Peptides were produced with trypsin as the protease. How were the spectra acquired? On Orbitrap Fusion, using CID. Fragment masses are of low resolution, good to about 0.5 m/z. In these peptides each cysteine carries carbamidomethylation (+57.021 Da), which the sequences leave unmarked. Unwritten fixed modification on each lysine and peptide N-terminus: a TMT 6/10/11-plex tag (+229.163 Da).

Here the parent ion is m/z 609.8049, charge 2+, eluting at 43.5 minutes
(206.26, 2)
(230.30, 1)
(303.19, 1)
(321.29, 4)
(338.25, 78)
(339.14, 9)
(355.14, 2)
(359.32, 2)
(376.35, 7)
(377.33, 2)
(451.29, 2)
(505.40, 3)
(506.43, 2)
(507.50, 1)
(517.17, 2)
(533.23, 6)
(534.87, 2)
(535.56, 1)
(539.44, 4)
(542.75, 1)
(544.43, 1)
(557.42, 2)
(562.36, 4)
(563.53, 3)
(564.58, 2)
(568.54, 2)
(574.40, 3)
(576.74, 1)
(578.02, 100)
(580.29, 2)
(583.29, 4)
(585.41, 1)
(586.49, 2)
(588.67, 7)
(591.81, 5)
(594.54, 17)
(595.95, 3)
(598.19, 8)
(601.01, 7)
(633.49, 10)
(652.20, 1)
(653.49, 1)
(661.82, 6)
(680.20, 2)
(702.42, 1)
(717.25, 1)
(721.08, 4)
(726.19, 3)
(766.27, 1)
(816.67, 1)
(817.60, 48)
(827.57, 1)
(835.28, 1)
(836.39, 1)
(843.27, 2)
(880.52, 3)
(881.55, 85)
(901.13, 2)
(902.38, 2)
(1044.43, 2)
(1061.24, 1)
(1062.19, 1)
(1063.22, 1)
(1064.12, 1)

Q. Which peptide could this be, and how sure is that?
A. EM(ox)FLDYR
How sure: 0.98

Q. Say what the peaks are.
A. {"y2-NH3": 321.29, "y2": 338.25, "prec-H2O^2": 601.01, "b5": 881.55}

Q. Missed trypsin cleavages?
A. None.

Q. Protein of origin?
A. ADP-ribosylation factor-like protein 2-binding protein (ARL2BP, Q9Y2Y0), residues 123 to 129.

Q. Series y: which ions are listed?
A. y2.

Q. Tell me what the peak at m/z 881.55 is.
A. m/z 881.55: b5, the first 5 residues (EMFLD), charge 1+.